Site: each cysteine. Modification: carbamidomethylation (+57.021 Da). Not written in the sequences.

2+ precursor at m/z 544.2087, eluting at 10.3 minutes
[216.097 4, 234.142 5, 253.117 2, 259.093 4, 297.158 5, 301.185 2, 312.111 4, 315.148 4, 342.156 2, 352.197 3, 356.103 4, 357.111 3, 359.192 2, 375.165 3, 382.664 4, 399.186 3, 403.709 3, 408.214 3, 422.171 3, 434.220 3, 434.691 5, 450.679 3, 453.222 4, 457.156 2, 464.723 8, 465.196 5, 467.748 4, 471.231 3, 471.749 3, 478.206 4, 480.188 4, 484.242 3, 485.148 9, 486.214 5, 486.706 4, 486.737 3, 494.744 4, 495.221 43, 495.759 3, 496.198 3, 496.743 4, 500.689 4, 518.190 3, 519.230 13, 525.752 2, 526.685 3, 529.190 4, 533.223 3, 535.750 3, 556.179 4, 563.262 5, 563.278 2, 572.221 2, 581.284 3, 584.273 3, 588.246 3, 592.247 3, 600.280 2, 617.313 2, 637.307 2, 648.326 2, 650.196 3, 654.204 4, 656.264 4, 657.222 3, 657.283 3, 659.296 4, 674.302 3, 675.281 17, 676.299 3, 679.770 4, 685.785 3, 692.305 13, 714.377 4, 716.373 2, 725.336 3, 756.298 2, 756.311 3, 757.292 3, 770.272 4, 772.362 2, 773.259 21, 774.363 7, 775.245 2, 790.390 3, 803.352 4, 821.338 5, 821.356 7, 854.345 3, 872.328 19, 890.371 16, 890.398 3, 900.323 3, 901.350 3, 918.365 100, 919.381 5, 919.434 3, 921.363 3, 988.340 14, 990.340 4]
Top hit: VS(+79.97)EEEAESK
Reliability: 0.99
Not ruled out: n/a
Mods: phosphorylation on S2 | Formula: C40H67N10O23P | Calculated mass: 1086.4118 Da | Matched intensity: 23% | Taxon: Homo sapiens | Measured neutral mass: 1086.403 Da | Specificity: one end was not made by the enzyme | Residues whose order the peaks leave open: A6-E7, S8-K9
Annotated peaks: 234.142 is y2; 434.220 is y4; 563.262 is y5; 692.305 is y6; 821.356 is y7; 988.340 is y8; 654.204 is b5; 675.281 is y6-NH3; 890.371 is y8-H3PO4; 756.298 is b7-H3PO4; 495.221 is parent-H3PO4 2+

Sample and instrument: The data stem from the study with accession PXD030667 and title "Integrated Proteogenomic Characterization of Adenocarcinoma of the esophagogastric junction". The sample originates from Homo sapiens. The protein sample was treated with trypsin for digestion. Measurements were performed with autoflex as the instrument.